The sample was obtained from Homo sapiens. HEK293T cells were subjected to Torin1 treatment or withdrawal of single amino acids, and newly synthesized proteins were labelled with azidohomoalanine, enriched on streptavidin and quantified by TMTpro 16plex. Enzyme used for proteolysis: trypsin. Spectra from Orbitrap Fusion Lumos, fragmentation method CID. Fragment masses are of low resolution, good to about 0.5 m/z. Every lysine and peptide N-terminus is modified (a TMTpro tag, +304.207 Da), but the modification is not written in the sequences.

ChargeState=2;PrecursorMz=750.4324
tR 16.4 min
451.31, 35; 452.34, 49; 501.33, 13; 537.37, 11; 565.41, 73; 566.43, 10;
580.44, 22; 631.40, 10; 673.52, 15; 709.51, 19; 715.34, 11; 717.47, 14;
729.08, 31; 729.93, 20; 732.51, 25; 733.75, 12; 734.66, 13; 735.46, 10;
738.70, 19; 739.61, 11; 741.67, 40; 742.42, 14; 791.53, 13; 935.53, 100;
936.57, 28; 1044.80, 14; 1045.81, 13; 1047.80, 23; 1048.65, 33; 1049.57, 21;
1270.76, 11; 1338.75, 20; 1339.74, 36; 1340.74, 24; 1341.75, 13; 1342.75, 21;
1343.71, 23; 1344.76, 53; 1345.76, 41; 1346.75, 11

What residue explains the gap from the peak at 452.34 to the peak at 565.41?
The observed gap, 113.07, agrees with the residue mass of leucine or isoleucine (L/I), 113.08.

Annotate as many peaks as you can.
451.31 (y1) | 580.44 (y2) | 709.51 (y3) | 935.53 (y5) | 1048.65 (y6) | 452.34 (b1) | 565.41 (b2) | 791.53 (b4) | 537.37 (a2) | 741.67 (p-H2O++) | 566.43 (b2 M+1) | 936.57 (y5 M+1)

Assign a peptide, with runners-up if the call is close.
FLPEEEK
Chance of being right: 0.98
Lower-ranked matches: nothing close